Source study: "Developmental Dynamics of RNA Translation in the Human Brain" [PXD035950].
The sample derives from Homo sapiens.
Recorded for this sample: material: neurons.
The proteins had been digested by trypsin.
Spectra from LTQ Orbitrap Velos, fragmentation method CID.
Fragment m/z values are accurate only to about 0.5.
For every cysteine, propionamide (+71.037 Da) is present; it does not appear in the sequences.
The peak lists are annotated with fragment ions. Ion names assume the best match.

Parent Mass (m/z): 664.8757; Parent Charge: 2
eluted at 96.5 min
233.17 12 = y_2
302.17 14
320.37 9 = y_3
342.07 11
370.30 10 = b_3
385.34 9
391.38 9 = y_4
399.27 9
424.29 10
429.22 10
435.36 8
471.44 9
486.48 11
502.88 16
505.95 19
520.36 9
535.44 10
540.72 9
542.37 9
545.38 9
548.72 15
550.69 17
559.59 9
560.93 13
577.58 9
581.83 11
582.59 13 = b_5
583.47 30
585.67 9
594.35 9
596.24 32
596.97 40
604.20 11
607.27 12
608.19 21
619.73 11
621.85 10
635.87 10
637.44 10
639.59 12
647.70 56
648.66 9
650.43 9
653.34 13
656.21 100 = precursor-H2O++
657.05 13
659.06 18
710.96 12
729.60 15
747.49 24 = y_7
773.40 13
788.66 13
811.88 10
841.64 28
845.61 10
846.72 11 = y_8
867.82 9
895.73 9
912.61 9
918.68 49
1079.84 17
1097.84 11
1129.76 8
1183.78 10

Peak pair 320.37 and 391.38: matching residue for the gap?
The separation is 71.01, consistent with alanine (A) at residue mass 71.04.

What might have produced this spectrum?
- IQQLVQDIASLT (99%)